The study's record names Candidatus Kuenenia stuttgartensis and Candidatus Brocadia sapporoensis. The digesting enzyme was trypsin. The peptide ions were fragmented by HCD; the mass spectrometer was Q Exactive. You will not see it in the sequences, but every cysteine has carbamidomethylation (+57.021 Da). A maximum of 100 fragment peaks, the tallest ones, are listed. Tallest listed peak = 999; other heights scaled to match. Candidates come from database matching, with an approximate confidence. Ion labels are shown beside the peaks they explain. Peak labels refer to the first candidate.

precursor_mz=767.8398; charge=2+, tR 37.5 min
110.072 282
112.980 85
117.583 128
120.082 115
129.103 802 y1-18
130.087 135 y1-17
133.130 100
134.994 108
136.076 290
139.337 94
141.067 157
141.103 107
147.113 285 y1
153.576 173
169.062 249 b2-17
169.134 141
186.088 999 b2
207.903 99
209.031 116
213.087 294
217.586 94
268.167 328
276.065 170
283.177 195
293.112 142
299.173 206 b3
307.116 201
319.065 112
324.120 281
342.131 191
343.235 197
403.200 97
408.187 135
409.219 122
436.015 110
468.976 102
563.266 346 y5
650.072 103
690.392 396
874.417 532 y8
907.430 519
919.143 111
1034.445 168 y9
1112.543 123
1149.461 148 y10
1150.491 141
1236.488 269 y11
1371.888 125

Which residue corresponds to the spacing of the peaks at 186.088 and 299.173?
Spacing 113.085 -> leucine or isoleucine (L/I), residue mass 113.084.

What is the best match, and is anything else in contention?
1. ANLSDCPDVSEEAK: 99%

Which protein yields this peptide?
Corrinoid/iron-sulfur protein large subunit (acsC_1, A0A2C9CDH8, Kuenenia stuttgartiensis), residues 37 to 50; the same sequence is also encoded elsewhere (other genes: 2).

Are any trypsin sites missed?
Count: 0.